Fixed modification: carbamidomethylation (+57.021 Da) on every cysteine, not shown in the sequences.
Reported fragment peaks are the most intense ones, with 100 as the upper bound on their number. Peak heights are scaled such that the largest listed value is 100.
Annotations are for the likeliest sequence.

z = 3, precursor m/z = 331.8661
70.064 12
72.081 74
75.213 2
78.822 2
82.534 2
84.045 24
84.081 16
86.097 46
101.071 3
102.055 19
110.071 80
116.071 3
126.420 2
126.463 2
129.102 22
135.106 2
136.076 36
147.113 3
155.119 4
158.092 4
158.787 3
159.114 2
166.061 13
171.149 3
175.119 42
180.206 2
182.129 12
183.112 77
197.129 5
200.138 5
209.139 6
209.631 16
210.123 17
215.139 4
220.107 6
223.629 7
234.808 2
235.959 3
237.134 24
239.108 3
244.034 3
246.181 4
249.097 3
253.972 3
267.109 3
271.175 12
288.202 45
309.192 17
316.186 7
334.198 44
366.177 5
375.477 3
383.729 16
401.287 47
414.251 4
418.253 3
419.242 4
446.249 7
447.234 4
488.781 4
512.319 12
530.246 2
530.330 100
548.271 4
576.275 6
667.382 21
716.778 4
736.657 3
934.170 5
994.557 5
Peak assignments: 175.119 y1, 288.202 y2, 401.287 y3, 530.330 y4, 667.382 y5, 334.198 y5^2, 383.729 y6^2, 158.092 y1-NH3, 271.175 y2-NH3, 512.319 y4-H2O, 210.123 b2-H2O, 309.192 b3-H2O, 446.249 b4-H2O, 447.234 b4-NH3, 223.629 b4-H2O^2, 576.275 b5-NH3, 101.071 a1, 200.138 a2, 209.139 int(VH-CO), 237.134 int(VH), 249.097 int(HE-H2O), 267.109 int(HE), 366.177 int(VHE), 72.081 imm(V), 84.045 imm(E-H2O), 86.097 imm(L/I), 102.055 imm(E), 110.071 imm(H)
Peptide call: QVVHEILR
Assignment confidence: 99%
Could also be: n/a
PTMs: none
Formula: C44H76N14O12
Calculated mass: 992.5767 Da
Mass error: -0.2 ppm
Matched intensity: 69%
Protein: Uncharacterized protein (SMACR_03030, A0A8S8ZNY8)
Observed mass: 992.576 Da
Order taken from the database: Q1-V2

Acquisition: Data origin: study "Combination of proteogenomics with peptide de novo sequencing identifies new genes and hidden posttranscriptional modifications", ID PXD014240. Source organism: Sordaria macrospora. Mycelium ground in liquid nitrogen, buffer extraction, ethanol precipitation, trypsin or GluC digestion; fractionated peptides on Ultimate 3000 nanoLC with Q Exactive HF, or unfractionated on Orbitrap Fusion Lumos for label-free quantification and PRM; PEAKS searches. Sample details: strain: R19027 (wild type); genotype: wild type; genome: PRJNA391581; material: mycelium; time: 7 days; medium: BMM liquid medium; method: trypsin digestion, pH 8. Proteins were subjected to digestion with trypsin.